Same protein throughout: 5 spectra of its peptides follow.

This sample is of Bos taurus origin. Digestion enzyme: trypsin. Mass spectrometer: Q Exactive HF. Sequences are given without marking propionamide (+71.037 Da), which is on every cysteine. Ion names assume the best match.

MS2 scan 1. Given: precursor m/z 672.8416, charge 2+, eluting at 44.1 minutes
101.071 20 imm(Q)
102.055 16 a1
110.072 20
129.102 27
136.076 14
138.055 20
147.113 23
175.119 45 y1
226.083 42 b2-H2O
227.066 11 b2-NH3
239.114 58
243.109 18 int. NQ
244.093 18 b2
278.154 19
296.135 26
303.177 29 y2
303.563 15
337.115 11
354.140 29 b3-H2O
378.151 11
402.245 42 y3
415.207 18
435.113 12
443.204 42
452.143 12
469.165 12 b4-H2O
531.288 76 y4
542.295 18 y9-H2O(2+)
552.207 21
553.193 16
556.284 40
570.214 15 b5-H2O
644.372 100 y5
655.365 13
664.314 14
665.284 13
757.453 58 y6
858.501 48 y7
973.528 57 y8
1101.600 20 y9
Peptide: ENQDTLLEVQR (secure)

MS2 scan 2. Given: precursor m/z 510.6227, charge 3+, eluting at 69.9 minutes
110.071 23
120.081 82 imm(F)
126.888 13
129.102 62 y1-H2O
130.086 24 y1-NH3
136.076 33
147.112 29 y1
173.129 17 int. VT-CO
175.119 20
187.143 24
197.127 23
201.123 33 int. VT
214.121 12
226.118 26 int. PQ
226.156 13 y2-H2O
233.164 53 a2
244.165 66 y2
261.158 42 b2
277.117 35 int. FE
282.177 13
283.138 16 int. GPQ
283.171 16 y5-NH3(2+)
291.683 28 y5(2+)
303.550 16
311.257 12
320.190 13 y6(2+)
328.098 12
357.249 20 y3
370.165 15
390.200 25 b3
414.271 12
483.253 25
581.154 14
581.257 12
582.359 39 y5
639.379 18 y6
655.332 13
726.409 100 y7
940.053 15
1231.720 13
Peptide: LFEVTTLSGPQLPK (secure)

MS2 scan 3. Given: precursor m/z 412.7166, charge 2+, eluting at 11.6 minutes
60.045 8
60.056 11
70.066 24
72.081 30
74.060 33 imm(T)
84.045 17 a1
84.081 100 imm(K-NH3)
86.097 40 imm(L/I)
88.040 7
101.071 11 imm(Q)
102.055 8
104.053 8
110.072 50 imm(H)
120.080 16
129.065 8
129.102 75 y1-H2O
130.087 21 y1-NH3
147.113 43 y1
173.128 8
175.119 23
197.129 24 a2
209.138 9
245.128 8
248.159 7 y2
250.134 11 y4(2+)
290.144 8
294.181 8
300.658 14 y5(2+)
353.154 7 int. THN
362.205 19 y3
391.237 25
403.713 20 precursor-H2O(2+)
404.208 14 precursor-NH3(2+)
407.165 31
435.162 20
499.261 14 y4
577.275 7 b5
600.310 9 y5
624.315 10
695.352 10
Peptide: [Gln->pyro-Glu]-QLTHNTK (secure)

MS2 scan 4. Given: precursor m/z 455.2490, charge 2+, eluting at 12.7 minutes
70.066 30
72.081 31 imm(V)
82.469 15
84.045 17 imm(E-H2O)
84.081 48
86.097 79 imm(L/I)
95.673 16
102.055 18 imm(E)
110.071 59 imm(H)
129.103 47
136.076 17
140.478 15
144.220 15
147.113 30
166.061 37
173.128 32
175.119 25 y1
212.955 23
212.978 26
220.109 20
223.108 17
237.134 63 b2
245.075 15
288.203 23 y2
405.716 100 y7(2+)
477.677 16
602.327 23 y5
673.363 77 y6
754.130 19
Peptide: VHANAELR (secure)

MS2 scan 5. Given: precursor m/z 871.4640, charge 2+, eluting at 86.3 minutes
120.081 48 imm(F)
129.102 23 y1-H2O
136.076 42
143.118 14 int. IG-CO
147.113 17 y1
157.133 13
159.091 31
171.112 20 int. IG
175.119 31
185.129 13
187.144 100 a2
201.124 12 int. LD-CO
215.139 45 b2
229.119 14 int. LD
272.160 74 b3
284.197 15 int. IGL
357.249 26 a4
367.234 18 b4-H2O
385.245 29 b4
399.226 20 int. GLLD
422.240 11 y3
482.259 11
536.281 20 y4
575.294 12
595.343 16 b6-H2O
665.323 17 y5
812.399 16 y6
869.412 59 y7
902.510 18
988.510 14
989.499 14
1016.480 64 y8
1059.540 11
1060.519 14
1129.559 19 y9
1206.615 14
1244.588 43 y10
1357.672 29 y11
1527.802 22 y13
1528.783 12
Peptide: TIGLLDIFGFENFQK (secure)

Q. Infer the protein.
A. Unconventional myosin-VIIb (MYO7B, A0AAA9T0J5).